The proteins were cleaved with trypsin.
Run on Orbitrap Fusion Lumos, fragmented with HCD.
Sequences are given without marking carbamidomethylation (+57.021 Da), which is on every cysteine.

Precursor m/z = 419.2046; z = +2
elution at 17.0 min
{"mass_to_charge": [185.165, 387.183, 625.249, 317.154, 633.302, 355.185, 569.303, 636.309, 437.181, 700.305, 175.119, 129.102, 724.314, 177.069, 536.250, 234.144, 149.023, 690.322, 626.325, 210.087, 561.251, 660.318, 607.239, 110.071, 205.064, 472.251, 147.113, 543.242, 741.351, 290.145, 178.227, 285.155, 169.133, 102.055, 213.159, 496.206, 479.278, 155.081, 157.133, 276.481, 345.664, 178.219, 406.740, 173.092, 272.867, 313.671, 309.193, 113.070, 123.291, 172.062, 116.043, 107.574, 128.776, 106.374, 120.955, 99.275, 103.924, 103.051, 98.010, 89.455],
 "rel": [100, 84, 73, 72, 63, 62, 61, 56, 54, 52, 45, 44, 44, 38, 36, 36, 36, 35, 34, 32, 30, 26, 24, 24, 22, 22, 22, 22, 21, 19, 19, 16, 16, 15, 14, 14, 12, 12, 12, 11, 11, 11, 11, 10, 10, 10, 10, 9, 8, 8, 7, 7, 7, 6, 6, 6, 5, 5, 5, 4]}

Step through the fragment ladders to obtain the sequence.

The neutral mass is 836.395 Da for the 2+ precursor at m/z 419.2046.

y ladder, read from the C-terminal end, beginning with water plus a proton (19.018):
y1 147.113: +128.095 = K
y2 234.144: +87.031 = S
y4 496.206: +262.062 = a gap consistent with D + M(+15.99), or M + M
y5 625.249: +129.043 = E
y6 724.314: +99.065 = V
What is left from the last y ion to MH+: 113.09 = L/I

Putting the steps together: LVE[gap 262.062]SK. This is not a full sequence. L = Leu or Ile.

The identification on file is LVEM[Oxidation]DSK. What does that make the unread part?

262.062 Da is M[Oxidation]D, whose residues add up to 262.062.
Calculated mass 836.395 Da; observed 836.395 Da.

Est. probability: 99%
Identified fragments: [(147.113, "y1+"), (234.144, "y2+"), (496.206, "y4+"), (625.249, "y5+"), (724.314, "y6+"), (213.159, "b2+"), (129.102, "y1-H2O+"), (561.251, "y5-CH4SO+"), (607.239, "y5-H2O+"), (660.318, "y6-CH4SO+"), (185.165, "a2+"), (102.055, "immonium E")]
Further peaks fit a co-eluting peptide: M[Oxidation]GPVM[Oxidation]DR/2 at m/z 419.18, with y1+ 175.119, b2+ 205.064, y2+ 290.145, y3+ 437.181, y4+ 536.250, y5+ 633.302, y6+ 690.322